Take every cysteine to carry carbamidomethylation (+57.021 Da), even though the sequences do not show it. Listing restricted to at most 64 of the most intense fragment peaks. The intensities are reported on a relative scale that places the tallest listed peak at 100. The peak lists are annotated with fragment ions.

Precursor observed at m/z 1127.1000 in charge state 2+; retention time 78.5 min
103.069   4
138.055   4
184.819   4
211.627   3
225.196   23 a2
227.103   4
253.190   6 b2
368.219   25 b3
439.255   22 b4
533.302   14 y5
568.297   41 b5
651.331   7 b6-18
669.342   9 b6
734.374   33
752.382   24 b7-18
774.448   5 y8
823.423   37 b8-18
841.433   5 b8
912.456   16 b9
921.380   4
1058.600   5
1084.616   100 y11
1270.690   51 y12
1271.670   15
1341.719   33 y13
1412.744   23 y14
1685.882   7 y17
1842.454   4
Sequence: (+26)-LIDAETTAAAWPNVAAVSITGR
Probability: 90%
Calculated monoisotopic mass: 2252.1801 Da | Error: +2.4 ppm | Cleavages seen: 11 of 21 | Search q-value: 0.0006 | Source protein: Triokinase/FMN cyclase (TKFC, Q3LXA3) | Precursor neutral mass: 2252.185 Da | Order taken from the database: L1-I2, T7-A8, P12-V14, A15-V17, S18-R22

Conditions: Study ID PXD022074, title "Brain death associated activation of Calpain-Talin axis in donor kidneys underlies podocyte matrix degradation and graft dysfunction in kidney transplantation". Organism(s): Homo sapiens. Recorded for this sample: run type: fraction series; material: kidney cortex biopsy, pooled; fraction: gel slice 12. Proteolytic enzyme: trypsin. The peptides were measured on Q Exactive HF.